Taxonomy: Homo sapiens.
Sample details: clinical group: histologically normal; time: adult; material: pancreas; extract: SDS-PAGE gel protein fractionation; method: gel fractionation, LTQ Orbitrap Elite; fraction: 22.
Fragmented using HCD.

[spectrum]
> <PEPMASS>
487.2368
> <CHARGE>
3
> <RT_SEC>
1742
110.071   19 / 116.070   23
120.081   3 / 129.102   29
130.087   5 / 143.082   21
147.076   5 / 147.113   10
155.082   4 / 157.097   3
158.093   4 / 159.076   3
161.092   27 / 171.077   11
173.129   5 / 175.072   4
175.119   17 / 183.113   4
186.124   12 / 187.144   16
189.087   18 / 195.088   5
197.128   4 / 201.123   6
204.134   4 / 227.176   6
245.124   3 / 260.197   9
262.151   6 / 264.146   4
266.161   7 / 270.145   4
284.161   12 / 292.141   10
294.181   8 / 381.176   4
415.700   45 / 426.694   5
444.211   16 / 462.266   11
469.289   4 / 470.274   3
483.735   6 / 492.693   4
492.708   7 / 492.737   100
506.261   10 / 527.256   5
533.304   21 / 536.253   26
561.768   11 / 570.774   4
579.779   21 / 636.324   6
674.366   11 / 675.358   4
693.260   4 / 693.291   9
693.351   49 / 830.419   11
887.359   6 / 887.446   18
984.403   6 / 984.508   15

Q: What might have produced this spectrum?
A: STISSPGHC[Carbamidomethyl]ASLSR, near certain, 99%

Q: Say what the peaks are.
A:
175.12 → y1
262.15 → y2
462.27 → y4
533.30 → y5
415.70 → y7^2
444.21 → y8^2
492.74 → y9^2
536.25 → y10^2
189.09 → b2
158.09 → y1-NH3
245.12 → y2-NH3
483.74 → y9-H2O^2
171.08 → b2-H2O
284.16 → b3-H2O
161.09 → a2
147.08 → internal SS-CO
155.08 → internal PG
159.08 → internal AS
173.13 → internal IS-CO
175.07 → internal SS
183.11 → internal IS-H2O
195.09 → internal GH
201.12 → internal IS
292.14 → internal PGH
110.07 → immonium H

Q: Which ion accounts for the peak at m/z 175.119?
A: Peak m/z 175.119 -> y1: the last residue (R), charge 1+.

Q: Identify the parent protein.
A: Regenerating islet-derived protein 3-alpha (REG3A, Q06141), residues 138 to 151.

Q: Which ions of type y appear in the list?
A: y1, y2, y4, y5, y7, y8, y9 and y10.

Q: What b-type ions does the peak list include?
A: b2.